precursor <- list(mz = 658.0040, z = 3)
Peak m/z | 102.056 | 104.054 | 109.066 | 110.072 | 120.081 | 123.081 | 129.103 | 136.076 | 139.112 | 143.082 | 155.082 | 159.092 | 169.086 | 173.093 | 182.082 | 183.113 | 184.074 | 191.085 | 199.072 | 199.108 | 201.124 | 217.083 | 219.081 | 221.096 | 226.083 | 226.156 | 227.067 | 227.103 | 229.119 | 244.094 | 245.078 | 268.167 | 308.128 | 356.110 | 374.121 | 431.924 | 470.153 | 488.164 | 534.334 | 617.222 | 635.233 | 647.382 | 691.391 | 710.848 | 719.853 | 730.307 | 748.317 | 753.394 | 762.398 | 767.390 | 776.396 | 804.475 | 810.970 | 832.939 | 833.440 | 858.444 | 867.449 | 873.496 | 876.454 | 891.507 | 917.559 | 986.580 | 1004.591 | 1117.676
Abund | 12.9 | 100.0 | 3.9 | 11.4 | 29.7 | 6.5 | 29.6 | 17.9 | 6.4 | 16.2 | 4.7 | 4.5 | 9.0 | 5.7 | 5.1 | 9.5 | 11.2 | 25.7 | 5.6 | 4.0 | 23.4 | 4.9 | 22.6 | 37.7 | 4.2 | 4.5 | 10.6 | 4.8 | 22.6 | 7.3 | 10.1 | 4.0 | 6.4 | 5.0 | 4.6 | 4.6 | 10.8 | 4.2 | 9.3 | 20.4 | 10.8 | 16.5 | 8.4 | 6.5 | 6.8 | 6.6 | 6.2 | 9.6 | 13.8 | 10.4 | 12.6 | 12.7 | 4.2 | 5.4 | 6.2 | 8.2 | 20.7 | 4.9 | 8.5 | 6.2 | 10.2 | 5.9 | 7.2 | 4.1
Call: EDENFILKHTGPGILSMA (confidence 0.99)
Formula: C87H138N22O28S
Monoisotopic mass: 1970.9772 Da
Precursor mass error: +6.6 ppm
Intensity explained: 62%
Backbone bonds with an ion: 9 of 17
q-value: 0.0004
Source protein: Peptidyl-prolyl cis-trans isomerase A (Ppia, P17742)
Location: 84-101
Species: Mus musculus
Precursor neutral mass: 1970.990 Da
Stretches of unproven order: E1-D2, L7-G13, M17-A18
Annotation:
ion	m/z
a1	102.056
immonium M	104.054
immonium H	110.072
immonium F	120.081
internal-GP	155.082
internal-LS-H2O	183.113
internal-SM-CO	191.085
internal-LS	201.124
a2	217.083
internal-SM	219.081
y2	221.096
internal-EN-H2O	226.083
b2-H2O	227.067
internal-EN	244.094
b2	245.078
internal-PGI	268.167
y3	308.128
b3-H2O	356.110
b3	374.121
b4-H2O	470.153
b4	488.164
b5-H2O	617.222
b5	635.233
b13-H2O^2	710.848
b13^2	719.853
b6-H2O	730.307
b6	748.317
b14-H2O^2	767.390
b14^2	776.396
b15^2	832.939
b15^2 isotope	833.440
b16-H2O^2	867.449
b16^2	876.454

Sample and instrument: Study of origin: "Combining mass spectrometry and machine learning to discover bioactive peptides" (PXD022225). Biological source: Mus musculus. These are peptides measured without any protease digest. Spectra were acquired by HCD fragmentation.